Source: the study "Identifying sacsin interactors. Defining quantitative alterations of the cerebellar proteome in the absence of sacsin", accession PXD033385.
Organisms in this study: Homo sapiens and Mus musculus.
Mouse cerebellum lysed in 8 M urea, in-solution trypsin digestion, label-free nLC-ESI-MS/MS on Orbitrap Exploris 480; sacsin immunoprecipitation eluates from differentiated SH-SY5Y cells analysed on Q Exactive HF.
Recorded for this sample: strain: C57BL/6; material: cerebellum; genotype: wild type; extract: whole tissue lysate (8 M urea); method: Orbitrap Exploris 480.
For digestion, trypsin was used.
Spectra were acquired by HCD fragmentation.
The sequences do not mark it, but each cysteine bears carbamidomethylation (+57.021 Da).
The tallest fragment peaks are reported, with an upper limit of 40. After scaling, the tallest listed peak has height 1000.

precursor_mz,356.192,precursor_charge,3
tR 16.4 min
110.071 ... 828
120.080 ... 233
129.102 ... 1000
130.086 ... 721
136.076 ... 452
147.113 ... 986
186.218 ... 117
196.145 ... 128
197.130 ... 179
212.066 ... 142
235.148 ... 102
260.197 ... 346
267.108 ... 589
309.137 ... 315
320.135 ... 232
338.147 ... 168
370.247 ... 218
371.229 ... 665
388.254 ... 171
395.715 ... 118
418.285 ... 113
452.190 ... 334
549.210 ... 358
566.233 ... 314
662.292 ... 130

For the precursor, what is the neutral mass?
By the relation M = (m/z − 1.00728) × 3, M is 1065.554 Da.

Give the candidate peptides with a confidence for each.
{"HEANNLQLK": "confident"}

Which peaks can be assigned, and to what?
ion	m/z
y1	147.11
y2	260.20
y3	388.25
b2	267.11
b3	338.15
b4	452.19
b5	566.23
y1-H2O	129.10
y1-NH3	130.09
y3-H2O	370.25
y3-NH3	371.23
b3-H2O	320.14
b5-NH3	549.21
b6-NH3	662.29
immonium H	110.07

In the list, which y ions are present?
y1, y2 and y3.